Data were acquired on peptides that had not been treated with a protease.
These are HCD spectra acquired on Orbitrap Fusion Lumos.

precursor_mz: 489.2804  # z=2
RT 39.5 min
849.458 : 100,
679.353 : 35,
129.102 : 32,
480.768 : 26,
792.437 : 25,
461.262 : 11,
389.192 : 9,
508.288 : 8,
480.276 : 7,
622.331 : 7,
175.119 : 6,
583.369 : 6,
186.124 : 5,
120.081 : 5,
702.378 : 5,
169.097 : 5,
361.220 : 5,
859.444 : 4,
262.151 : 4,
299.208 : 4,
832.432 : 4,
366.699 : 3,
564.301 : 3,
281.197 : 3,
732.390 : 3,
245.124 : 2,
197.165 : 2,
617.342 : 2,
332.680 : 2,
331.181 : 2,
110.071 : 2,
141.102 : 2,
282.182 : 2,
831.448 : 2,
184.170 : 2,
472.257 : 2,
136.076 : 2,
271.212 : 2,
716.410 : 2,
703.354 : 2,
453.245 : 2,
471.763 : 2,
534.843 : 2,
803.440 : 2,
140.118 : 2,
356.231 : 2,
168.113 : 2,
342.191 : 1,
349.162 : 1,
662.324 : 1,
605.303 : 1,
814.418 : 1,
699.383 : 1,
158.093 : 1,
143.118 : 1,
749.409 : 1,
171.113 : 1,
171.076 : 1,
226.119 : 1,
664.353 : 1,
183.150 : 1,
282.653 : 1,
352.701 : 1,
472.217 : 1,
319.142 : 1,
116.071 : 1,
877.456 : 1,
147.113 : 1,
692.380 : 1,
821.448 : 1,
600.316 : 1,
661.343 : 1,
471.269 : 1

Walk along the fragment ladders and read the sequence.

With m/z 489.2804 and charge 2+, the precursor has a neutral mass of 976.546 Da.

In the y series, reading runs from the C-terminus and begins at water plus a proton (19.018):
y1 175.119: +156.101 = R
y2 262.151: +87.032 = S
y3 361.220: +99.069 = V
y4 508.288: +147.068 = F
y5 622.331: +114.043 = N
y6 679.353: +57.022 = G
y7 792.437: +113.084 = L/I
y8 849.458: +57.021 = G
Subtract the last y ion from the whole peptide (MH+): 128.10 = K

The b ladder begins at 1.007 (a proton) and is read from the N-terminus:
b2 186.124: +185.117 = a gap that could be G + K
b3 299.208: +113.084 = L/I
b4 356.231: +57.023 = G
b6 617.342: +261.111 = a gap that could be F + N
b7 716.410: +99.068 = V
b8 803.440: +87.030 = S
The last b ion falls 156.10 short of MH+ minus water, which corresponds to R

Match: KGLGNFVSR, calculated mass 976.545 Da. Caveat: nothing in these steps tells L from I.

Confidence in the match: firm
Assignments: 120.081 (imm(F)), 143.118 (int(GL-CO)), 158.093 (y1-NH3), 168.113 (b2-H2O), 169.097 (b2-NH3), 171.113 (int(GL)), 175.119 (y1), 186.124 (b2), 245.124 (y2-NH3), 262.151 (y2), 271.212 (a3), 281.197 (b3-H2O), 282.182 (b3-NH3), 299.208 (b3), 319.142 (int(GNF)), 356.231 (b4), 361.220 (y3), 453.245 (b5-NH3), 480.276 (parent-H2O 2+), 480.768 (parent-NH3 2+), 508.288 (y4), 600.316 (b6-NH3), 605.303 (y5-NH3), 617.342 (b6), 622.331 (y5), 661.343 (y6-H2O), 662.324 (y6-NH3), 679.353 (y6), 699.383 (b7-NH3), 716.410 (b7), 792.437 (y7), 803.440 (b8), 831.448 (y8-H2O), 832.432 (y8-NH3), 849.458 (y8)